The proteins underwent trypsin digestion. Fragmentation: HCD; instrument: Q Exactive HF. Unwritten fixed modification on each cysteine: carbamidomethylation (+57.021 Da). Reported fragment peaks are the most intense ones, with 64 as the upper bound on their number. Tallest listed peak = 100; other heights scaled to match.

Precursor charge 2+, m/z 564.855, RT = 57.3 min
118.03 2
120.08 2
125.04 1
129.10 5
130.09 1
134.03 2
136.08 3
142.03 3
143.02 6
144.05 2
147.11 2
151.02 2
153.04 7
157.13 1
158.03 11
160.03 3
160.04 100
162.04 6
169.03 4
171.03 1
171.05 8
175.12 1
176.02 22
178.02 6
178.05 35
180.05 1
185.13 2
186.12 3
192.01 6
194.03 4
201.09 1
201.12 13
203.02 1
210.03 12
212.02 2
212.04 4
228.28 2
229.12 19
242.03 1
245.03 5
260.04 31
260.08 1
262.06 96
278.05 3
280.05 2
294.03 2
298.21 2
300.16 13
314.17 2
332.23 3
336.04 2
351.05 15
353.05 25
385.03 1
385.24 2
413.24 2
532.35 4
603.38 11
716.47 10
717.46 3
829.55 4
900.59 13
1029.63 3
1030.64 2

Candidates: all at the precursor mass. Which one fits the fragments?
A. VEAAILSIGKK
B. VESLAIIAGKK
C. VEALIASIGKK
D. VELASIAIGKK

Choice C (VEALIASIGKK). Looking at matched b and y ions, we get 8 for A, 5 for B, 11 for C and 7 for D.

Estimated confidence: very strong
Fragment matches: 229.12 [b2]; 201.12 [a2]; 900.59 [y9]; 300.16 [b3]; 603.38 [y6]; 716.47 [y7]; 129.10 [y1-H2O]; 532.35 [y5]; 829.55 [y8]; 1029.63 [y10]; 332.23 [y3]; 147.11 [y1]; 413.24 [b4]; 385.24 [a4]; 130.09 [y1-NH3]